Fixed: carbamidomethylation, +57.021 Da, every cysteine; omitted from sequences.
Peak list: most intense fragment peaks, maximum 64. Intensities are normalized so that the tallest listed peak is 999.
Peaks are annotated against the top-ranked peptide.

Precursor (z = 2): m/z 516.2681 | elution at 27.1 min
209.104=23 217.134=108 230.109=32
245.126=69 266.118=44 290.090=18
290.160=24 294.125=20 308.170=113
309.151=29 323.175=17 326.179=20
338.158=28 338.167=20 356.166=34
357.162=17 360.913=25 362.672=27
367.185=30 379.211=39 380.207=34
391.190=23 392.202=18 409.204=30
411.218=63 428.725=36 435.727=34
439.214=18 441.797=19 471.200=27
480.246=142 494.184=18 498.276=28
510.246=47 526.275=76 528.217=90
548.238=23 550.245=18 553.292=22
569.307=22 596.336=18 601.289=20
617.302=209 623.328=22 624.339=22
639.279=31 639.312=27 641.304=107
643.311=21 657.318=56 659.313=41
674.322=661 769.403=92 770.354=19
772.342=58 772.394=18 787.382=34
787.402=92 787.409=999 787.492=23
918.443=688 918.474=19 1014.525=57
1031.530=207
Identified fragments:
787.409  y7
918.443  y8
674.322  y6
617.302  y5
1031.530  p
480.246  y4
308.170  internal LGH
217.134  a2
769.403  y7-H2O
245.126  b2
356.166  internal HAF
409.204  y3
309.151  y5(2+)
209.104  internal HA
391.190  y3-H2O
623.328  b6
Ranked matches: {"LMLGHAFDK": 0.99}
Chemical formula: C47H74N12O12S
Calculated mass: 1030.5270 Da
Cleavages seen: 6 of 8
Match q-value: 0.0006
Protein's organism: Caulobacter vibrioides
Observed mass: 1030.522 Da

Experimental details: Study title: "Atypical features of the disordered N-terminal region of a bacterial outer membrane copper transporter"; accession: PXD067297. Taxonomy: Caulobacter vibrioides NA1000. The sample: strain: NA1000; medium: PYE. Proteins were cut into peptides with trypsin. Data acquired on timsTOF Pro.